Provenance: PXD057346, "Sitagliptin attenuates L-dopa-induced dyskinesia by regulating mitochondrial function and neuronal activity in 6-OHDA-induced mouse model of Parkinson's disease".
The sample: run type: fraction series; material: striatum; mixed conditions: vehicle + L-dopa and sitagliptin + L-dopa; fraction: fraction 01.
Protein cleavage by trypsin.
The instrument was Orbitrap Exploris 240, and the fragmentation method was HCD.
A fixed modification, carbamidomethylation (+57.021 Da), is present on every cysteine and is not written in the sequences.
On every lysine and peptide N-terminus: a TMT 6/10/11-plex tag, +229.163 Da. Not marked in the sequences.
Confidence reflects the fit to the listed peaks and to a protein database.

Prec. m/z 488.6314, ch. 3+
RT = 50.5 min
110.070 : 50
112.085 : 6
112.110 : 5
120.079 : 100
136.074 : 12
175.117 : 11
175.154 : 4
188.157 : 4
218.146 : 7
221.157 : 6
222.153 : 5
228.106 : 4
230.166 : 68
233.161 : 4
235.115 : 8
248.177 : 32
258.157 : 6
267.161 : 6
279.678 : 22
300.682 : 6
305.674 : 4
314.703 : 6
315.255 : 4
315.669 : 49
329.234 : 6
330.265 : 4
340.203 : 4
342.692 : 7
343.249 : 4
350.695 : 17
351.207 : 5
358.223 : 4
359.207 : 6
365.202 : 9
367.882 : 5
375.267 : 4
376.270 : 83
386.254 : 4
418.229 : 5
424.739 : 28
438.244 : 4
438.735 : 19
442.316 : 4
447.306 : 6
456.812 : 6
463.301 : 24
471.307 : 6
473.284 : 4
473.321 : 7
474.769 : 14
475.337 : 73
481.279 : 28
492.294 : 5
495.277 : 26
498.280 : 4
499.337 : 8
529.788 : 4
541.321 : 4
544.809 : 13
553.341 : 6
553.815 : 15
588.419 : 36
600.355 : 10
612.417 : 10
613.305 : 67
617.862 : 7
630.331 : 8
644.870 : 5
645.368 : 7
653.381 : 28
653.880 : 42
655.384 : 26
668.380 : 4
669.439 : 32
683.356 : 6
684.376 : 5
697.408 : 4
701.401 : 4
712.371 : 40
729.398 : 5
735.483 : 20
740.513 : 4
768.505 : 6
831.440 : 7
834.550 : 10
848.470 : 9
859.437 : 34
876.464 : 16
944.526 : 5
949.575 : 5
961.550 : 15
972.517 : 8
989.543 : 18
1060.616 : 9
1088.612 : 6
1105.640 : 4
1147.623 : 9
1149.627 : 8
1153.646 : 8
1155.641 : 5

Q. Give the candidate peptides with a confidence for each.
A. ERDVFLVK
Est. probability: 0.99

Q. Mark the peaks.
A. immonium F 120.079, y1 376.270, y2 475.337, whole tag 230.166, b3-NH3 613.305, b3++ 315.669, b4-NH3 712.371, y3 588.419, b5-NH3 859.437, b6++ 495.277, y4 735.483, b5++ 438.735, b6 989.543, b5 876.464, a6 961.550, b7++ 544.809, y5 834.550, b4++ 365.202, a5 848.470, a7 1060.616, b3 630.331, b6-NH3 972.517, y7++ 553.341, b1 359.207, b7 1088.612, b2++ 258.157, immonium R-NH3 112.085, y6 949.575, b4 729.398, a4 701.401, b2-NH3 498.280

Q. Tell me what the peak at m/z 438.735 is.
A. m/z 438.735 = b5++; the first 5 residues (ERDVF), charge 2+.

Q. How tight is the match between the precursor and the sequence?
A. Since the calculated m/z is 488.6377, the error works out to -12.9 ppm.

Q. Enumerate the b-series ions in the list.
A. b1, b2, b3, b4, b5, b6 and b7.